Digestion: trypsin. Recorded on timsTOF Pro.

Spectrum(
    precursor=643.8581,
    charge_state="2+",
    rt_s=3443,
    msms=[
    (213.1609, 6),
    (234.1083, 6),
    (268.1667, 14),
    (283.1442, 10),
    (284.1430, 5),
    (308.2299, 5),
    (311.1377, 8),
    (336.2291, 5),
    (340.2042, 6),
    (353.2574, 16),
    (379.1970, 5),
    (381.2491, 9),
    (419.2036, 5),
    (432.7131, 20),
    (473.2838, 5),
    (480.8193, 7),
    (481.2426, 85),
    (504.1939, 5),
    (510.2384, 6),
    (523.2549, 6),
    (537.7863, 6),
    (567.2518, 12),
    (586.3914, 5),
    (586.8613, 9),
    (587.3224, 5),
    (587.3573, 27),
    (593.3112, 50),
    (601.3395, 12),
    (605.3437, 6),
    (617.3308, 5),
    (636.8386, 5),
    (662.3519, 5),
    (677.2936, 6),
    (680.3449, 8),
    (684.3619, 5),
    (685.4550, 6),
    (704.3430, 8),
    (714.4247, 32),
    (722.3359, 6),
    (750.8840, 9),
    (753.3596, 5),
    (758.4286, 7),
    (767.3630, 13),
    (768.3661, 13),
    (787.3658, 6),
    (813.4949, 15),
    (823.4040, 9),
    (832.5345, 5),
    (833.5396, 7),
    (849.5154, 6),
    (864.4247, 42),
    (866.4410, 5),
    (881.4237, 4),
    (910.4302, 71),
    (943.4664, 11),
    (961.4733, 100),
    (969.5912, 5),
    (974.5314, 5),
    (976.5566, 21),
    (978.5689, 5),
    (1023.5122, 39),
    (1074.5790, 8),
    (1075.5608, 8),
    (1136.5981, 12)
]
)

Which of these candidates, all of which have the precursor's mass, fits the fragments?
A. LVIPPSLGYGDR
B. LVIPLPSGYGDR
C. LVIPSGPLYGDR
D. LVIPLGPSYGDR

A.

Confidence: secure
Annotation: b2 at 213.1609; b3-H2O at 308.2299; y8²⁺ at 432.7131; y9²⁺ at 481.2426; y4 at 510.2384; y10²⁺ at 537.7863; y5 at 567.2518; y11²⁺ at 587.3224; y6 at 680.3449; y7 at 767.3630; y7+i at 768.3661; y8 at 864.4247; y9-H2O at 943.4664; y9 at 961.4733; y10 at 1074.5790